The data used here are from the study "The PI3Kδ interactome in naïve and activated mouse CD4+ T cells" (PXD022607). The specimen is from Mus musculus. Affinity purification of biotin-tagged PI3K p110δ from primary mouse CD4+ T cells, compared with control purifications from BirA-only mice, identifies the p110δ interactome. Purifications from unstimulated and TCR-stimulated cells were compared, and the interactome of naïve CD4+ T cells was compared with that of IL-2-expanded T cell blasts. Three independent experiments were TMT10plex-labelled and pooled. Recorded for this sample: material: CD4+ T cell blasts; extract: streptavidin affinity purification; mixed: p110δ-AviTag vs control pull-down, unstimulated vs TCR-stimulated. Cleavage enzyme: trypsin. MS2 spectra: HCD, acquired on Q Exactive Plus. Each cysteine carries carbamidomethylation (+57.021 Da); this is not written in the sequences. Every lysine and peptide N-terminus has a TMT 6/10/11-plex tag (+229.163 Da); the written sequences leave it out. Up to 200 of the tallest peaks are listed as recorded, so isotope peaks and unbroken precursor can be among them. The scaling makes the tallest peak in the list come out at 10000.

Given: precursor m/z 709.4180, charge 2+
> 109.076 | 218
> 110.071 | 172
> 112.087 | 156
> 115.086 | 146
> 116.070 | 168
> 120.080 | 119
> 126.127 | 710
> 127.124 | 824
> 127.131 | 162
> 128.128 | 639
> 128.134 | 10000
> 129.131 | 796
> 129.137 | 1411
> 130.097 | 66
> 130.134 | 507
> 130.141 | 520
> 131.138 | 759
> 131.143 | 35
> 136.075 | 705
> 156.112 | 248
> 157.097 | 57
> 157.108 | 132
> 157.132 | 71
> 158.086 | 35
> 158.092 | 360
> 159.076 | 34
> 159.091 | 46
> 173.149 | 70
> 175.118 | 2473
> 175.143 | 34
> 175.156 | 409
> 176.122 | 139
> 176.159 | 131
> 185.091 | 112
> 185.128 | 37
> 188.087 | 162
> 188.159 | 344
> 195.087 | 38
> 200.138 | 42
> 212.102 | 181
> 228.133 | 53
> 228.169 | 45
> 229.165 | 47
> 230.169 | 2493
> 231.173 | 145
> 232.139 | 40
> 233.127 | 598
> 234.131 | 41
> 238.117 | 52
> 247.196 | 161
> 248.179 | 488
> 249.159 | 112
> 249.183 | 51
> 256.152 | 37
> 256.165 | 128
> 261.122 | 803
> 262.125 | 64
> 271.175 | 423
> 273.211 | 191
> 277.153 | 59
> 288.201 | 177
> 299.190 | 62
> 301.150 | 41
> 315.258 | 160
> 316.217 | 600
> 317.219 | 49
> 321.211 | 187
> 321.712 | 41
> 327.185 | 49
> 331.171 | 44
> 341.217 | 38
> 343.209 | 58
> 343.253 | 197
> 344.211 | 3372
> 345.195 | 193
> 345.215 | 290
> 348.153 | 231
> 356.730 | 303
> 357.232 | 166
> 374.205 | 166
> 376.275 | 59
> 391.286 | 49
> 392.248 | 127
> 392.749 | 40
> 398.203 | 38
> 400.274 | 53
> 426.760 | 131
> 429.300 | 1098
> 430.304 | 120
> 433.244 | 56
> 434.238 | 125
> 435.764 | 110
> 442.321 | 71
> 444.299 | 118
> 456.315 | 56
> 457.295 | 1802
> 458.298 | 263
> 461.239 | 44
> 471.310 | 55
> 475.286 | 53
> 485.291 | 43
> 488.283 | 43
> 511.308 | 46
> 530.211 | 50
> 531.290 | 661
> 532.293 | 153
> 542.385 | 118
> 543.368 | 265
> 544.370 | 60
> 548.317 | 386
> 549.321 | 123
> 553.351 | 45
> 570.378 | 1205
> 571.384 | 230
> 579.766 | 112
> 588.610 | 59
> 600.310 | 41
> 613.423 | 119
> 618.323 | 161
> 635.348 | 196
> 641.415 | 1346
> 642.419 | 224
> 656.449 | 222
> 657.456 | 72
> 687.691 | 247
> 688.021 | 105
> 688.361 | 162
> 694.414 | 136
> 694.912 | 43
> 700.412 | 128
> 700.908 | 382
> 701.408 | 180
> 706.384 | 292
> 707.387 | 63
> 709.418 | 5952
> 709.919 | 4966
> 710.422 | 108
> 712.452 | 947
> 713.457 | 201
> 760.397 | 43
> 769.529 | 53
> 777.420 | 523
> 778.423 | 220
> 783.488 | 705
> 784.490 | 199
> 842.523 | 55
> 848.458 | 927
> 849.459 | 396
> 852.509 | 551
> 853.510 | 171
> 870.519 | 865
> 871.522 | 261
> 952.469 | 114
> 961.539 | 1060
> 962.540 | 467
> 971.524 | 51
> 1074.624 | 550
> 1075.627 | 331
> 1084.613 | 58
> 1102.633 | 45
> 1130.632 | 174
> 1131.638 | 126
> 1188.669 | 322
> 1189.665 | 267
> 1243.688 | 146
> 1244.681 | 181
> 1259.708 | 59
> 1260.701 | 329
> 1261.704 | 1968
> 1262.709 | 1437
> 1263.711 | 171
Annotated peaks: 128.13 = tag reporter; 709.42 = parent 2+; 709.92 = parent 2+ isotope; 344.21 = b1; 230.17 = whole tag; 175.12 = y1; 457.30 = b2; 129.14 = tag reporter; 641.42 = b4; 570.38 = b3; 429.30 = a2; 961.54 = y9; 712.45 = b5; 848.46 = y8; 870.52 = b7; 127.12 = tag reporter; 261.12 = int(PY); 129.13 = tag reporter; 131.14 = tag reporter; 126.13 = tag reporter; 136.08 = Y immonium; 783.49 = b6; 531.29 = y4-NH3; 128.13 = tag reporter; 316.22 = a1; 233.13 = int(PY-CO); 852.51 = b7-H2O; 1074.62 = y10; 777.42 = y7; 130.14 = tag reporter; 130.13 = tag reporter; 962.54 = y9 isotope; 271.18 = y2-NH3; 849.46 = y8 isotope; 548.32 = y4; 700.91 = parent-NH3 2+; 158.09 = y1-NH3; 1075.63 = y10 isotope; 706.38 = y6; 345.22 = b1 isotope; 458.30 = b2 isotope; 871.52 = b7 isotope; 348.15 = int(SPY); 571.38 = b3 isotope; 642.42 = b4 isotope; 778.42 = y7 isotope; 713.46 = b5 isotope; 784.49 = b6 isotope; 635.35 = y5; 701.41 = parent-NH3 2+ isotope; 288.20 = y2; 1130.63 = b9; 853.51 = b7-H2O isotope; 374.21 = int(PYI); 127.13 = tag reporter; 618.32 = y5-NH3; 112.09 = R-NH3 immonium; 532.29 = y4-NH3 isotope; 231.17 = whole tag isotope; 176.12 = y1 isotope; 157.11 = y1-H2O; 700.41 = parent-H2O 2+; 256.17 = int(LAA); 1131.64 = b9 isotope; 434.24 = y3-NH3; 549.32 = y4 isotope; 430.30 = a2 isotope; 613.42 = a4; 542.39 = a3; 185.09 = int(SP); 249.16 = int(YI-CO); 710.42 = parent 2+ 2nd isotope; 157.13 = int(LA-CO); 262.13 = int(PY) isotope; 707.39 = y6 isotope; 277.15 = int(YI); 157.10 = int(SP-CO); 842.52 = a7; 317.22 = a1 isotope; 553.35 = b3-NH3; 1102.63 = a9; 461.24 = int(SPYI); 760.40 = y7-NH3; 234.13 = int(PY-CO) isotope; 301.15 = int(AAAS); 185.13 = int(LA); 131.14 = tag reporter; 159.08 = int(AS)
Peptide: NILAAASPYIR
Chance of being right: 99%
Calculated mass: 1416.8292 Da
Intensity explained: 82%
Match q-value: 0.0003
From protein: Gigaxonin (Gan, Q8CA72)
Protein's organism: Mus musculus
Stretches of unproven order: P8-Y9